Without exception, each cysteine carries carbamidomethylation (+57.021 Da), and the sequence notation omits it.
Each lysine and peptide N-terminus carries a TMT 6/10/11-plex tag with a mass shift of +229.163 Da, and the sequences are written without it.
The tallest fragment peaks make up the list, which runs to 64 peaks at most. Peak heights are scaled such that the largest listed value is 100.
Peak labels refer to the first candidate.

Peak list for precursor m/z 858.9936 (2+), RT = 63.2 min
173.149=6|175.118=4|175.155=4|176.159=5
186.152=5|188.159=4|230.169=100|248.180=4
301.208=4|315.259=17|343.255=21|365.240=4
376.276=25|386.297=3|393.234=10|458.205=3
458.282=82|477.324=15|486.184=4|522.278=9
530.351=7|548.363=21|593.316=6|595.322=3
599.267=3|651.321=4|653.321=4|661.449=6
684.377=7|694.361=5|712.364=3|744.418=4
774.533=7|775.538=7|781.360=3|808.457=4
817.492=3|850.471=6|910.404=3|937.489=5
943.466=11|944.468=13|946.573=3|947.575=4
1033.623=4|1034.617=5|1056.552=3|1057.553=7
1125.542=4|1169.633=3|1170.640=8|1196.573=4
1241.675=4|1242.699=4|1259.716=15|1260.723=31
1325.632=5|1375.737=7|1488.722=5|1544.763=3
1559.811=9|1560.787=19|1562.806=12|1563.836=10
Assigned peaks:
y1: 376.276
y2: 477.324
y3: 548.363
y4: 661.449
y5: 774.533
y7: 946.573
y8: 1033.623
y10: 1259.716
b1: 343.255
b2: 458.282
b4: 684.377
b7: 943.466
b8: 1056.552
b9: 1169.633
y3-H2O: 530.351
y10-H2O: 1241.675
y10-NH3: 1242.699
a1: 315.259
p-NH3^2: 850.471
PESGD internal: 486.184
PESGDL internal: 599.267
cleaved tag: 230.169
y5 13C: 775.538
b7 13C: 944.468
Peptide call: IDPESGDLIATK
Confidence in the match: 0.99
Theoretical neutral mass: 1715.9711 Da; Error: +0.9 ppm; Matched intensity: 61%; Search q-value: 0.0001; Neutral mass: 1715.973 Da; Stretches of unproven order: P3-E4, G6-D7

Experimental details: The study's record names Homo sapiens and Mus musculus. The sample: method: TMT isobaric labelling, high pH reversed-phase fractionation, nanoLC-MS/MS DDA; fraction: fraction 11. The peptides come from proteins digested with trypsin. These are HCD spectra.